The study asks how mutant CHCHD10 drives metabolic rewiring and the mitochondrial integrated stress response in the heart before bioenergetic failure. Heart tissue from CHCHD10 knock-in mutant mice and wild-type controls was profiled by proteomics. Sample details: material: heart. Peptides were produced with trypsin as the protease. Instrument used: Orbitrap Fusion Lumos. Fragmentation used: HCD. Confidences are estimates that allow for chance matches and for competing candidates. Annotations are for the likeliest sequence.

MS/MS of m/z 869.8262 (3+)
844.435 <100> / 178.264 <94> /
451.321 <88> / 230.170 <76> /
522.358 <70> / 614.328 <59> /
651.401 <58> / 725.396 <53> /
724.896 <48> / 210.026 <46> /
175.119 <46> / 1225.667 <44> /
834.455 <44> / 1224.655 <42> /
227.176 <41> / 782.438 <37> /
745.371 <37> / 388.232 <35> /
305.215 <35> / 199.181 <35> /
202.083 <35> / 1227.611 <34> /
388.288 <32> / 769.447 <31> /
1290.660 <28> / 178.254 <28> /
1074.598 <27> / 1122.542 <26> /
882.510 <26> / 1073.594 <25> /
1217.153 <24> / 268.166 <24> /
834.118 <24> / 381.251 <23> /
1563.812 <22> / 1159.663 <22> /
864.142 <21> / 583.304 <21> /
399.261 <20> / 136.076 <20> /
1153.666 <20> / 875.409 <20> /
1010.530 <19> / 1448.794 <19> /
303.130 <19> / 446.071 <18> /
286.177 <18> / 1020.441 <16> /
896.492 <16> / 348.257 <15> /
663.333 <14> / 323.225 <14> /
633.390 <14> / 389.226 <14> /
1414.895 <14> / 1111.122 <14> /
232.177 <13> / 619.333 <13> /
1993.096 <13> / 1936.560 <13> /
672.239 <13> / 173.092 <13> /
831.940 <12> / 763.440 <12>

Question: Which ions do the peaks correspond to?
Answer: {"y1 +R": 175.12, "y3 +VN": 388.23, "y5 +PE": 614.33, "y6 +M": 745.37, "y7 +V": 844.44, "y10 +GK(+304.21)D": 1448.79, "y10²⁺": 724.90, "y11 +D": 1563.81, "y12²⁺ +V": 831.94, "b2 +SN": 202.08, "b3 +T": 303.13, "b8": 1159.66, "b11²⁺ +GK(+304.21)D": 882.51, "p-NH3³⁺": 864.14, "intact tag": 305.22, "y10²⁺ 13C": 725.40}

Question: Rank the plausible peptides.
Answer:
1) SNTPIK(+304.21)VDGK(+304.21)DVMPEVNR (confidence 0.90)

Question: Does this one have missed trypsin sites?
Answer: The number of missed sites is 2: after K6 and K10.

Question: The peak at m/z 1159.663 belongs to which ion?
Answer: m/z 1159.663, ion b8, the first 8 residues (SNTPIKVD), charge 1+.